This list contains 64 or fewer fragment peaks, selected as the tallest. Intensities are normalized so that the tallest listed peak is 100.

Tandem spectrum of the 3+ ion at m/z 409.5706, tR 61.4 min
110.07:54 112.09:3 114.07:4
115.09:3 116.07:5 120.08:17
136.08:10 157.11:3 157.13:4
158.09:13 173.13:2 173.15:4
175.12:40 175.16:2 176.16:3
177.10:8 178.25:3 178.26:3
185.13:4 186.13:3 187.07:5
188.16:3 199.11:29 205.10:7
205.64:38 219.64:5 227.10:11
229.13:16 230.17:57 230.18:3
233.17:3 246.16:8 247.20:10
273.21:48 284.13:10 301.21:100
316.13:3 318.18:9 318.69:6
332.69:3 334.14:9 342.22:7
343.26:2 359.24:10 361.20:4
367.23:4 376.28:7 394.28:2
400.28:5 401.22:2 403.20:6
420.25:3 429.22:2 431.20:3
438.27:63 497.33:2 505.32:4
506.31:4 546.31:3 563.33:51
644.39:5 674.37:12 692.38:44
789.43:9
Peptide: (+229.16)-AHPEGFLAR, 99%
Formula: C53[13C]4H88N15[15N]O14; Calculated monoisotopic mass: 1225.6770 Da; Precursor error: +10.5 ppm; Backbone bonds with an ion: 8 of 8; Protein match: Putative cell wall binding repeat 2-containing protein (Dhaf_4506, B8FWK9); Position in protein: 192-200; Organism: Desulfitobacterium hafniense; Precursor neutral mass: 1225.690 Da; Specificity: one end was not made by the enzyme; Order not fixed by the main ion series: none
Ions assigned: imm. H (110.07), imm. R-NH3 (112.09), imm. F (120.08), y1-H2O (157.11), int LA-CO (157.13), y1-NH3 (158.09), y1 (175.12), int GF-CO (177.10), int LA (185.13), int EG (187.07), int PE-CO (199.11), int GF (205.10), b2^2 (219.64), int PE (227.10), y2-NH3 (229.13), intact tag (230.17), y2 (246.16), a1 (273.21), int PEG (284.13), b1 (301.21), int EGF-H2O (316.13), int GFL (318.18), b4^2 (332.69), int EGF (334.14), y3-NH3 (342.22), y3 (359.24), b5^2 (361.20), int PEGF (431.20), b2 (438.27), y4 (506.31), y5-NH3 (546.31), y5 (563.33), y6-H2O (674.37), y6 (692.38), y7 (789.43)

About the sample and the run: Sample origin: Desulfitobacterium hafniense DCB-2. Recorded for this sample: strain: DCB-2; material: cells; extract: OFF-Gel peptide fraction; fraction: 09. Peptides were produced with trypsin as the protease. Tandem mass spectra were obtained on Orbitrap Fusion Lumos by means of HCD fragmentation.